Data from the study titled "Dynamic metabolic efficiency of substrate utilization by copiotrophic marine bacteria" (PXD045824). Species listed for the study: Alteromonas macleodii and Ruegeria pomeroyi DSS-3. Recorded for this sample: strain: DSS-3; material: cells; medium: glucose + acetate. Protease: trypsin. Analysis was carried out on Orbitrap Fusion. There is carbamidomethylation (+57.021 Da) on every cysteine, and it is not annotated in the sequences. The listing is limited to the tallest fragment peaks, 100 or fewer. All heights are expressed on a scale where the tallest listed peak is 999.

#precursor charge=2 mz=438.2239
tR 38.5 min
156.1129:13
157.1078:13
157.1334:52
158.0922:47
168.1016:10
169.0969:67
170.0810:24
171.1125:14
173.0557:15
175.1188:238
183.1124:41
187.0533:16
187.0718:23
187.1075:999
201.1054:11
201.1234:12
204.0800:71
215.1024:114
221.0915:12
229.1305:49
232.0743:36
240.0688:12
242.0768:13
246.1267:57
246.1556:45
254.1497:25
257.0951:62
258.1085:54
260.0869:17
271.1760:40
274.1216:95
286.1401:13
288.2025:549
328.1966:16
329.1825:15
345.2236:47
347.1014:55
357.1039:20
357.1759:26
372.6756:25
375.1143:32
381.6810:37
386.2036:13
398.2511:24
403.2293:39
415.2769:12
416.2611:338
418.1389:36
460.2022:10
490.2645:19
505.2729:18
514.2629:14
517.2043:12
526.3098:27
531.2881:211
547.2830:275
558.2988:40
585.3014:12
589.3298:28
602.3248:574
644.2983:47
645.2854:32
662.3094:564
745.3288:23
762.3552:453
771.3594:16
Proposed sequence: ICADAVAR (confidence 99%)
Modifications: only the fixed ones | Elemental formula: C35H62N12O12S | Share of listed intensity explained: 42% | Backbone bonds with an ion: 7 of 7 | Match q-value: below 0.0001 | Source protein: Biotin carboxylase (accC, Q5LUP3) | Neutral mass: 874.433 Da | Residues the ladder does not order: none
Fragment ions:
157.1078 y1-H2O
158.0922 y1-NH3
175.1188 y1
229.1305 y2-NH3
246.1267 a2
246.1556 y2
258.1085 internal-ADA
274.1216 b2
286.1401 internal-DAV
328.1966 y3-NH3
345.2236 y3
347.1014 internal-CAD
357.1759 internal-ADAV
372.6756 y7-H2O 2+
381.6810 y7 2+
398.2511 y4-H2O
416.2611 y4
418.1389 internal-CADA
514.2629 y5-NH3
531.2881 y5
585.3014 y6-NH3
602.3248 y6
745.3288 y7-NH3
762.3552 y7
Looks chimeric with: DVDGSDLR, 2+, precursor 438.71. Ions: b2 215.1024, y2 288.2025, y3 403.2293, y4 490.2645, y5 547.2830, y6 662.3094